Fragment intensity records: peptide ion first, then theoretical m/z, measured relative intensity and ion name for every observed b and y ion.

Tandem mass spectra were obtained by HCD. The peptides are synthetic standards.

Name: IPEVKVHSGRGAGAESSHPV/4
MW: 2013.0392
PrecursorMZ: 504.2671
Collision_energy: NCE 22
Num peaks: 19
118.086 1 y1
211.144 3 b2
215.139 12 y2
340.187 1 b3
352.198 1 y3
450.217 1 y14+++
496.935 1 b15+++
525.938 1 y16+++
525.946 1 b16+++
526.262 1 y5
558.961 3 y17+++
562.776 1 y12++
600.643 8 b18+++
601.975 19 y18+++
606.292 2 y13++
634.326 100 y19+++
674.821 1 y14++
724.355 1 y15++
831.932 2 b17++

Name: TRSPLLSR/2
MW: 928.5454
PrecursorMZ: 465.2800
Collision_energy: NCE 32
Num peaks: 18
175.119 57 y1
221.624 2 b4++
258.156 24 b2
262.151 12 y2
278.166 1 b5++
293.190 12 y5++
334.708 1 b6++
336.706 5 y6++
345.188 13 b3
375.235 11 y3
378.224 2 b7++
414.756 15 y7++
488.319 9 y4
555.325 39 b5
585.372 64 y5
668.409 43 b6
672.404 100 y6
755.441 24 b7

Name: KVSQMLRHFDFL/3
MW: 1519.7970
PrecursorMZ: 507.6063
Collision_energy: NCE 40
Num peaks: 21
132.102 100 y1
228.171 20 b2
279.170 52 y2
315.203 8 b3
422.247 7 b7++
443.261 3 b4
474.259 2 y7++
490.777 20 b8++
564.311 7 b9++
574.302 6 b5
621.824 69 b10++
647.324 5 y10++
678.325 6 y5
687.386 7 b6
695.358 2 b11++
834.426 11 y6
843.487 8 b7
947.510 8 y7
980.546 4 b8
1078.550 10 y8
1293.641 3 y10

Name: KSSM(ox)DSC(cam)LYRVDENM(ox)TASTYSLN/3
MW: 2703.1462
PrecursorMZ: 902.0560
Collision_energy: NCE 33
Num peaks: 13
133.061 100 y1
246.145 33 y2
333.177 11 y3
565.229 16 b5
729.821 8 b12++
794.343 11 b13++
851.364 37 b14++
924.882 20 b15++
925.375 23 b8
975.406 10 b16++
1010.924 15 b17++
1054.440 9 b18++
1104.964 11 b19++

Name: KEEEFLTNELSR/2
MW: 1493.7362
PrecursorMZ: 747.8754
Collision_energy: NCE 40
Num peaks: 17
175.119 76 y1
258.145 28 b2
262.151 25 y2
360.188 3 y6++
375.235 49 y3
387.187 15 b3
504.278 17 y4
516.230 8 b4
618.321 39 y5
663.298 5 b5
719.368 100 y6
776.383 4 b6
832.452 87 y7
979.521 93 y8
1108.563 46 y9
1237.606 64 y10
1366.649 44 y11

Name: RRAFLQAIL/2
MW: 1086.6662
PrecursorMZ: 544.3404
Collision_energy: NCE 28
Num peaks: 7
132.102 13 y1
245.186 14 y2
316.223 13 y3
386.732 13 b6++
422.251 50 b7++
478.793 100 b8++
843.495 12 b7

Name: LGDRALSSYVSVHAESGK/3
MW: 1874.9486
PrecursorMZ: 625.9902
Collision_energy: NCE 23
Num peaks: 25
147.113 53 y1
171.113 16 b2
291.166 20 y3
314.656 34 y6++
364.190 17 y7++
407.706 28 y8++
457.241 23 y9++
482.248 22 b9++
491.246 46 y5
531.783 30 b10++
538.772 18 y10++
575.299 33 b11++
582.288 23 y11++
628.305 100 y6
693.362 46 b13++
727.373 30 y7
728.881 30 b14++
793.402 35 b15++
795.915 21 y15++
800.426 41 b8
814.405 90 y8
836.918 21 b16++
865.429 43 b17++
881.940 23 y17++
963.489 63 b9

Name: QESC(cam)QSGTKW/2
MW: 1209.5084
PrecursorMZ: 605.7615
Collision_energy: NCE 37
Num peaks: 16
205.097 46 y1
258.108 35 b2
333.192 100 y2
345.140 30 b3
433.695 3 y7++
434.240 18 y3
491.261 42 y4
503.717 19 b9++
505.171 13 b4
578.293 74 y5
706.352 18 y6
866.383 18 y7
878.331 5 b8
953.415 50 y8
1006.426 5 b9
1082.457 10 y9

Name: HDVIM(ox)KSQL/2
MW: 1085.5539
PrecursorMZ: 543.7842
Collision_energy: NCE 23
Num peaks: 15
132.102 10 y1
253.093 82 b2
260.160 19 y2
347.193 17 y3
352.162 42 b3
465.246 31 b4
475.287 18 y4
478.237 100 b8++
612.281 43 b5
622.323 27 y5
735.407 42 y6
740.376 38 b6
827.408 13 b7
834.475 59 y7
949.502 55 y8

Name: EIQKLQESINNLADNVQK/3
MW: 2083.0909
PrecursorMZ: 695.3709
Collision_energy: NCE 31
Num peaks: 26
147.113 19 y1
243.134 38 b2
275.171 14 y2
371.193 11 b3
374.240 6 y3
435.240 3 b7++
478.756 8 b8++
488.283 18 y4
499.287 10 b4
592.320 6 b10++
603.310 30 y5
612.372 10 b5
649.341 13 b11++
674.347 100 y6
705.883 5 b12++
740.430 8 b6
787.431 25 y7
798.915 4 b14++
857.460 8 y15++
869.473 12 b7
901.474 24 y8
905.471 7 b16++
921.489 9 y16++
956.505 19 b8
1015.517 29 y9
1069.589 8 b9

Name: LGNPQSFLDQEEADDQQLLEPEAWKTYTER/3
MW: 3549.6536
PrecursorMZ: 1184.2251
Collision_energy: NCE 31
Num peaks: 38
171.113 6 b2
175.119 15 y1
285.156 25 b3
304.162 4 y2
382.208 4 b4
405.209 10 y3
492.251 2 y7++
510.267 10 b5
527.769 3 y8++
568.273 10 y4
597.299 7 b6
640.817 41 y10++
669.320 26 y5
705.338 9 y11++
744.367 8 b7
761.880 4 y12++
797.415 20 y6
818.422 5 y13++
857.452 7 b8
972.479 4 b9
983.495 14 y7
1003.995 4 y16++
1054.532 17 y8
1097.027 4 y18++
1100.537 3 b10
1161.548 3 y19++
1183.574 4 y9
1226.069 3 y20++
1229.580 3 b11
1280.627 100 y10
1290.098 3 y21++
1347.612 8 y22++
1358.622 2 b12
1404.154 3 y23++
1409.670 28 y11
1521.204 4 y25++
1522.754 26 y12
1763.896 2 y14

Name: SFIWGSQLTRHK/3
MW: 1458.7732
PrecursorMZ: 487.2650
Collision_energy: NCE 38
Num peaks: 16
147.113 27 y1
235.108 76 b2
284.172 16 y2
348.192 4 b3
391.735 2 y6++
435.251 11 y7++
440.273 11 y3
463.762 34 y8++
541.320 38 y4
556.802 56 y9++
613.344 11 y10++
654.405 38 y5
782.463 18 y6
869.495 22 y7
926.517 100 y8
1112.596 11 y9

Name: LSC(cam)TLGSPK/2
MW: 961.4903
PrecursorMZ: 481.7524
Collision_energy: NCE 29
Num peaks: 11
147.113 43 y1
201.123 48 b2
244.166 26 y2
381.694 38 y7++
388.219 16 y4
425.210 27 y8++
501.303 25 y5
575.286 11 b5
602.351 48 y6
762.381 91 y7
849.413 100 y8